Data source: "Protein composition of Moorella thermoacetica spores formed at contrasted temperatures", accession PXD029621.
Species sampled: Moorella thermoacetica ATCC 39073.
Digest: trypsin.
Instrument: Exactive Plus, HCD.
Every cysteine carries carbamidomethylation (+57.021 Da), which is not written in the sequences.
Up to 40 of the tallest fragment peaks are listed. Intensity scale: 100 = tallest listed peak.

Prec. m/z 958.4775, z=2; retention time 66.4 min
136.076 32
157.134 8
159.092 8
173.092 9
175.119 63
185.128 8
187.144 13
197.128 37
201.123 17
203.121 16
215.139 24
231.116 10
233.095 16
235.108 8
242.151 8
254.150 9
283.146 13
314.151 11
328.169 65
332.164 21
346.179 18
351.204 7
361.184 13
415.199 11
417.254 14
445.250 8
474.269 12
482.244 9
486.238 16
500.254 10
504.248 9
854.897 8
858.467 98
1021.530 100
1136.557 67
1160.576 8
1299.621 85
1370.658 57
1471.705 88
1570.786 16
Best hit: ITMVTAYDYPSSLLADR
Posterior probability: 99%
Close rivals: none close
PTMs: none | Calculated monoisotopic mass: 1914.9397 Da | Intensity explained: 89% | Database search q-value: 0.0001 | Observed mass: 1914.940 Da
Peak labels: 136.076 imm(Y), 157.134 internal LA-CO, 173.092 internal TA, 175.119 y1, 185.128 internal LA, 187.144 a2, 197.128 b2-H2O, 201.123 internal VT, 203.121 internal MV-CO, 215.139 b2, 231.116 internal MV, 233.095 internal TM, 235.108 internal AY, 314.151 internal TMV-H2O, 328.169 b3-H2O, 332.164 internal TMV, 346.179 b3, 361.184 y3, 417.254 a4, 445.250 b4, 474.269 y4, 858.467 y8, 1021.530 y9, 1136.557 y10, 1299.621 y11, 1370.658 y12, 1471.705 y13, 1570.786 y14